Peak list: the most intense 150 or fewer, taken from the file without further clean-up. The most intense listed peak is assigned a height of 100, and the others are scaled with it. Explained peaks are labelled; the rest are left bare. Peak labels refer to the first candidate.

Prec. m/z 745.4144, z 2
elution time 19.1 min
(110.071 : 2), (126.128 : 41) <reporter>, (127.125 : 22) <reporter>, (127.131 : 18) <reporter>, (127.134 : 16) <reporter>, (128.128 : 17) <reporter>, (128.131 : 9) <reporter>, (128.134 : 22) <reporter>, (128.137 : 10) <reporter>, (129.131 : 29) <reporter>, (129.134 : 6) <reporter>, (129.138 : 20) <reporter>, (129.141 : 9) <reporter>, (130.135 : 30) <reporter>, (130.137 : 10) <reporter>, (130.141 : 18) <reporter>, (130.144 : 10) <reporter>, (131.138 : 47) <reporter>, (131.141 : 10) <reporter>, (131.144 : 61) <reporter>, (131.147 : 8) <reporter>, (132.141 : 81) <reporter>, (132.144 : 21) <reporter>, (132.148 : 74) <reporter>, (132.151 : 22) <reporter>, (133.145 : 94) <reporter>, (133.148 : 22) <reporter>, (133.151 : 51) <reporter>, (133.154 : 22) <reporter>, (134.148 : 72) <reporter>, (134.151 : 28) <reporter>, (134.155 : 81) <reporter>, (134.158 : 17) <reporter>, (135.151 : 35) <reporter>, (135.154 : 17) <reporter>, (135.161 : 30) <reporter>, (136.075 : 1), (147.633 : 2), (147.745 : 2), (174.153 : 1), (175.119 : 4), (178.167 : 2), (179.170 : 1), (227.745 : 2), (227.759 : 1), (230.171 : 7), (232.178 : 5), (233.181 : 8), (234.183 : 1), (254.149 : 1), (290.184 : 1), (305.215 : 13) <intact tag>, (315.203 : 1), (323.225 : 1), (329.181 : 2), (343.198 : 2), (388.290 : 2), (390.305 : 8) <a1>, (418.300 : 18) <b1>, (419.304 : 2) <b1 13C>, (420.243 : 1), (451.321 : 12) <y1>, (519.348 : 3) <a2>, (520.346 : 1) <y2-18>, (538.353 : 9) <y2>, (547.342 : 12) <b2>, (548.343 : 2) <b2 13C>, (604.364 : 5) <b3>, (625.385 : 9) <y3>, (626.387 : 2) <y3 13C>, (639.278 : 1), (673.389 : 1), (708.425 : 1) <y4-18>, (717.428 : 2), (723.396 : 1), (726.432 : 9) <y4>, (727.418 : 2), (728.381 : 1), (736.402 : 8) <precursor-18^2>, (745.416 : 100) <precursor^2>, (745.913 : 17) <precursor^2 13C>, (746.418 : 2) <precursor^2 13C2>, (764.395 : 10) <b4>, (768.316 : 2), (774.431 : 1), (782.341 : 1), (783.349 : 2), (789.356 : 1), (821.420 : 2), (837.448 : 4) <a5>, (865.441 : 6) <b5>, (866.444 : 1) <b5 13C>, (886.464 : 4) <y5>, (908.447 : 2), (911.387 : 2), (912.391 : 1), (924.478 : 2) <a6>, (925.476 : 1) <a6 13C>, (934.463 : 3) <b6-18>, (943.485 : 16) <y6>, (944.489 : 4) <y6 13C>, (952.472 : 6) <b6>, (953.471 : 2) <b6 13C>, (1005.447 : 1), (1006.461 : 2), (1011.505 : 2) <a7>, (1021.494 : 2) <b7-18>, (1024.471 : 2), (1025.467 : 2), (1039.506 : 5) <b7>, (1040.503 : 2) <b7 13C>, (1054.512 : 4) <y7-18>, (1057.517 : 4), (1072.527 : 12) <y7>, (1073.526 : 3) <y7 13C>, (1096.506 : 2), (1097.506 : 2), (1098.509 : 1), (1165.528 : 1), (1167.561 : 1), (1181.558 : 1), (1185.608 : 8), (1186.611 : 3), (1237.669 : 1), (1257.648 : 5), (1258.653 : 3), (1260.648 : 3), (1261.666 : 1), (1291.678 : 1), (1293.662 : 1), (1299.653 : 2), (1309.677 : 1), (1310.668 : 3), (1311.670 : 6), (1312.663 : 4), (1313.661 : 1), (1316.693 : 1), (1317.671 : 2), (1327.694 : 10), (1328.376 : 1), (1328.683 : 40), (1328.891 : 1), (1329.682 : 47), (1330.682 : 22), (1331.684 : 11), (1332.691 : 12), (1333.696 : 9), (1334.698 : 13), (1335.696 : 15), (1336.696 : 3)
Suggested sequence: (+304.21)-LEGC(+57.02)TSSK(+304.21), high, 99%
Molecular formula: C50[13C]14H110N12[15N]4O21S
Calculated monoisotopic mass: 1488.8103 Da
Intensity explained: 81%
Bonds covered: 7 of 7
Organism: Homo sapiens

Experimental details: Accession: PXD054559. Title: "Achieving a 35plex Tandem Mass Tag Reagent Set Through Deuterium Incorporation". Sample: Homo sapiens. Experimental condition: material: cells. Enzymatic digestion was performed using trypsin. MS/MS fragmentation: HCD.